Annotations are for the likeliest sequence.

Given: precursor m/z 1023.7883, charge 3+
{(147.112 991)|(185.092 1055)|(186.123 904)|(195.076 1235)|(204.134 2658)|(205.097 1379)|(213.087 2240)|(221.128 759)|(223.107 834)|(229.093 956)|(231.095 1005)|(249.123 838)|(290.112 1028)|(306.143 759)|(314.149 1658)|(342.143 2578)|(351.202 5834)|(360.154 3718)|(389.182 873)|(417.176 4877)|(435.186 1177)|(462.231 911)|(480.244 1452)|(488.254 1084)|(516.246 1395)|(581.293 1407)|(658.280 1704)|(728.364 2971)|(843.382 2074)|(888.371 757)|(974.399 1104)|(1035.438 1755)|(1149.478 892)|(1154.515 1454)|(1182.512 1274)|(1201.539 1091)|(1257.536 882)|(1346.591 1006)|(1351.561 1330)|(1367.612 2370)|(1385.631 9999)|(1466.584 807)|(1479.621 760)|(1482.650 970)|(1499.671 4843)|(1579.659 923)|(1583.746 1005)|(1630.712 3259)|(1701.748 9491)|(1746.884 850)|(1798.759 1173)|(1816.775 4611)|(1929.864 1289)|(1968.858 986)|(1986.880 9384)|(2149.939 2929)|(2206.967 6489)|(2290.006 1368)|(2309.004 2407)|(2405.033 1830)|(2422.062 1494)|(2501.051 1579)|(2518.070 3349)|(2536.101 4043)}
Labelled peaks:
ion	m/z
y1	147.112
PS internal	185.092
y2-H2O	186.123
y2	204.134
FG internal	205.097
b2-H2O	213.087
TF-CO internal	221.128
NN internal	229.093
b2	231.095
TF internal	249.123
TFG internal	306.143
y3	351.202
b3-H2O	360.154
b4-H2O	417.176
b4	435.186
y4-H2O	462.231
y4	480.244
b5-H2O	516.246
y5	581.293
PSSRDD internal	658.280
y6	728.364
y7	843.382
y21++	1154.515
y10	1201.539
y25++	1346.591
y12-H2O	1367.612
y12	1385.631
y13-NH3	1482.650
y13	1499.671
y14	1630.712
y15	1701.748
y16-H2O	1798.759
y16	1816.775
y17	1929.864
y18-H2O	1968.858
y18	1986.880
y19	2149.939
y20	2206.967
y21-H2O	2290.006
y22-NH3	2405.033
y22	2422.062
y23-H2O	2518.070
y23	2536.101
Possible peptides: {"ETFGVNNTGYGIDAMNPSSRDDFTEFGK": "99%"}
PTMs: none
Bonds covered: 23 of 27
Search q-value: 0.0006
Protein: Eukaryotic translation initiation factor 3 subunit J (Eif3j, A0A8C2LMG5)
Location: 137-164
Precursor neutral mass: 3068.343 Da
Order not shown by the fragments: E1-T2, P17-S18, S19-D21

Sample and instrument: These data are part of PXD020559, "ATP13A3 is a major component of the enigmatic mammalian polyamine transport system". Organism: Cricetulus griseus. Experimental condition: strain: CHO cells; material: cells; extract: membrane fraction. Digestion protease: trypsin. Instrument | Q Exactive HF. The peak lists were processed by MaxQuant, which moves fragments of known charge to their 1+ m/z.